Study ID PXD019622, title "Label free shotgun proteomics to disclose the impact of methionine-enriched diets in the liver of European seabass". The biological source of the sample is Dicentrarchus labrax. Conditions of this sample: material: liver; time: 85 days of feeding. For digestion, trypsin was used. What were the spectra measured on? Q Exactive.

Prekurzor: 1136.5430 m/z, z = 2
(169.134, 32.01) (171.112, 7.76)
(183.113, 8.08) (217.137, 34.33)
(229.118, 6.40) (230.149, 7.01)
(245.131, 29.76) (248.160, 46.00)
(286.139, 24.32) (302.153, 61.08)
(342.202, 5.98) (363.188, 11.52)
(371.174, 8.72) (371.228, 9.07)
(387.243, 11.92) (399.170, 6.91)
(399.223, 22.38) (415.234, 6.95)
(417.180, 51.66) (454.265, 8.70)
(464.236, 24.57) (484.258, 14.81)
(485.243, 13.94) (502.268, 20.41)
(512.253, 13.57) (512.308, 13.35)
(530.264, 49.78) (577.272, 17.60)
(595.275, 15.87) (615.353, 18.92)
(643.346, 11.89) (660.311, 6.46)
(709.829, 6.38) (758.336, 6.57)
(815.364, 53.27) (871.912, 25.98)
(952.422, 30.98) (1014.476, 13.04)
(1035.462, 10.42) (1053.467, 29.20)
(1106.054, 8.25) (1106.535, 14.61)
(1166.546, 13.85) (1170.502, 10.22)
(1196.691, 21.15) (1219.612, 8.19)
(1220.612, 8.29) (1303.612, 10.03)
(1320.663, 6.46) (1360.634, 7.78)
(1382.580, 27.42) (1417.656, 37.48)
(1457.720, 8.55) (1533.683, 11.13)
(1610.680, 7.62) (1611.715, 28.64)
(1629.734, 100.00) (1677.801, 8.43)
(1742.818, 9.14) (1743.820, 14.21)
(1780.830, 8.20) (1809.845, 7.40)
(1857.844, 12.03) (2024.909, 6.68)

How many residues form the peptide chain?
Number of residues: 21.

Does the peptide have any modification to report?
Modifications to report: none.

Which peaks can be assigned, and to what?
248.160 y2, 363.188 y3, 464.236 y4, 595.275 y5, 758.336 y6, 815.364 y7, 952.422 y8, 1053.467 y9, 1166.546 y10, 1303.612 y11, 1360.634 y12, 1417.656 y13, 1629.734 y15, 1742.818 y16, 871.912 y16^2, 1857.844 y17, 1014.476 y19^2, 245.131 b2, 302.153 b3, 415.234 b4, 530.264 b5, 643.346 b6, 1106.535 b11, 1219.612 b12, 1320.663 b13, 1457.720 b14, 1677.801 b16, 2024.909 b19, 230.149 y2-18, 1035.462 y9-18, 1611.715 y15-18, 512.253 b5-18, 217.137 a2, 387.243 a4, 502.268 a5, 615.353 a6, 171.112 int(GL), 229.118 int(LD), 286.139 int(GLD), 342.202 int(LDL), 399.223 int(GLDL), 417.180 int(MGLD), 577.272 int(PDGGHL), 1220.612 b12 M+1, 1743.820 y16 M+1

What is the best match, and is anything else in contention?
IMGLDLPDGGHLTHGYMTDTK
Chance of being right: 0.99